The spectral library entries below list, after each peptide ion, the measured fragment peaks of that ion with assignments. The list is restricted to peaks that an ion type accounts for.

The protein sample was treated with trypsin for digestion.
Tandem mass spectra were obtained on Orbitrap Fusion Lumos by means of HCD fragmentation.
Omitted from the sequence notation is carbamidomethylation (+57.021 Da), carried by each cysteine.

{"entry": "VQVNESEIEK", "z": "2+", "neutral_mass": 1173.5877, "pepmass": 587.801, "mz_values": [84.045, 84.081, 86.097, 87.056, 102.055, 129.103, 130.087, 147.113, 200.140, 211.109, 228.135, 327.204, 389.242, 529.264, 605.314, 734.359, 848.401, 947.470], "intensity_values": [11, 18, 46, 11, 12, 87, 15, 32, 13, 34, 100, 10, 9, 17, 17, 9, 40, 77], "annotation": ["imm(E-H2O)", "imm(K-NH3)", "imm(L/I)", "imm(N)", "imm(E)", "y1-H2O+", "y1-NH3+", "y1+", "a2+", "b2-NH3+", "b2+", "b3+", "y3+", "y9-H2O++", "y5+", "y6+", "y7+", "y8+"]}
Confidence: 0.99